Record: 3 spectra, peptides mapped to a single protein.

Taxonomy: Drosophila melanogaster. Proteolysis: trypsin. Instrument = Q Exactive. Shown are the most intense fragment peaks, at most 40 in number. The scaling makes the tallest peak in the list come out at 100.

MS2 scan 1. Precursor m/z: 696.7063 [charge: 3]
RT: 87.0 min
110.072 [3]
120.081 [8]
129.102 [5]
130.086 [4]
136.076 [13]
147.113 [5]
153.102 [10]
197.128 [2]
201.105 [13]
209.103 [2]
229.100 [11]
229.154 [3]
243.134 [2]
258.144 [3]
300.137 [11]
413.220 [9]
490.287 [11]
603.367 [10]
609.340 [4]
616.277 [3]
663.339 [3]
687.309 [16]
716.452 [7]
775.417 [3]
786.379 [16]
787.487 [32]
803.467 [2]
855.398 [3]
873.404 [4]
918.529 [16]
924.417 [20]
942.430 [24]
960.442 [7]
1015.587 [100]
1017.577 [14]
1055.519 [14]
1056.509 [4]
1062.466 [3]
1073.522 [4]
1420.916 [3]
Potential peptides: {"YDTVHAVSSIPMALLTLEK": 0.99}
Assignments:
mz,ion
110.072,imm(H)
129.102,y1-18
130.086,y1-17
136.076,imm(Y)
147.113,y1
201.105,internal PM-28
209.103,internal HA
229.100,internal PM
243.134,internal LE
258.144,y2-18
300.137,internal PMA
413.220,internal IPMA
490.287,y4
603.367,y5
616.277,b5
687.309,b6
716.452,y6
786.379,b7
787.487,y7
855.398,b8-18
873.404,b8
918.529,y8
942.430,b9-18
960.442,b9
1015.587,y9
1055.519,b10-18
1073.522,b10

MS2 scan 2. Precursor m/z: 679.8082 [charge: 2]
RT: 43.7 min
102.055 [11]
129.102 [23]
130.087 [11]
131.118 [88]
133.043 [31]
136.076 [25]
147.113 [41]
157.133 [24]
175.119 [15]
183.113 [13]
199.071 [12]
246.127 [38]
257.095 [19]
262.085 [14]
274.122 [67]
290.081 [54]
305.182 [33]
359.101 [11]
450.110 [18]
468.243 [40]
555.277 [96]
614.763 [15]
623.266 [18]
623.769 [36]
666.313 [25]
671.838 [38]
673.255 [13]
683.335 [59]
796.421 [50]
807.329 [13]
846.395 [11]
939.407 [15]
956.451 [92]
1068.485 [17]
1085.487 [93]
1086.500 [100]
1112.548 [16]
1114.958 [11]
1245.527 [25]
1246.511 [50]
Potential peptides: {"IC(cam)EC(cam)IQSYGTK": 0.99}
Assignments:
mz,ion
102.055,imm(E)
129.102,y1-18
130.087,y1-17
133.043,imm(C(cam))
136.076,imm(Y)
147.113,y1
246.127,a2
262.085,internal C(cam)E-28
274.122,b2
290.081,internal C(cam)E
305.182,y3
450.110,internal C(cam)EC(cam)
468.243,y4
555.277,y5
623.266,y10^2
666.313,y6-17
683.335,y6
796.421,y7
956.451,y8
1085.487,y9
1086.500,y9 isotope
1245.527,y10

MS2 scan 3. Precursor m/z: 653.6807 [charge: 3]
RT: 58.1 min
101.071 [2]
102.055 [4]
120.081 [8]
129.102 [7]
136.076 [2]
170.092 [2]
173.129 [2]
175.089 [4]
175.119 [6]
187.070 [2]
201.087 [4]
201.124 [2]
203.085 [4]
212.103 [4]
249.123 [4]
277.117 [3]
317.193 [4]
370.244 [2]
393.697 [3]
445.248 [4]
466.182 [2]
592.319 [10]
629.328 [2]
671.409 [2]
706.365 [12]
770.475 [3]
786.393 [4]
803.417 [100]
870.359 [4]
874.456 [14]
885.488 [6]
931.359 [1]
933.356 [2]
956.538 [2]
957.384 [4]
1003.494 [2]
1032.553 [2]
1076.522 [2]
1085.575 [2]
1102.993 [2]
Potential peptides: {"IKGAISTVDAEAPNFQAAR": 0.99}
Assignments:
mz,ion
101.071,imm(Q)
102.055,imm(E)
120.081,imm(F)
173.129,internal IS-28
175.119,y1
187.070,internal DA
201.087,internal AE
201.124,internal IS
212.103,internal PN
317.193,y3
370.244,b4
393.697,y7-17^2
445.248,y4
592.319,y5
671.409,b7
706.365,y6
770.475,b8
786.393,y7-17
803.417,y7
874.456,y8
956.538,b10
1003.494,y9
1085.575,b11

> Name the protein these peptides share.
GH17930p (CG8278, Q961L5).

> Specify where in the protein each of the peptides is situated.
IKGAISTVDAEAPNFQAAR (64-82), YDTVHAVSSIPMALLTLEK (125-143), ICECIQSYGTK (343-353).

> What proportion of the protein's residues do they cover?
covered=49; length=369 residues; coverage=13%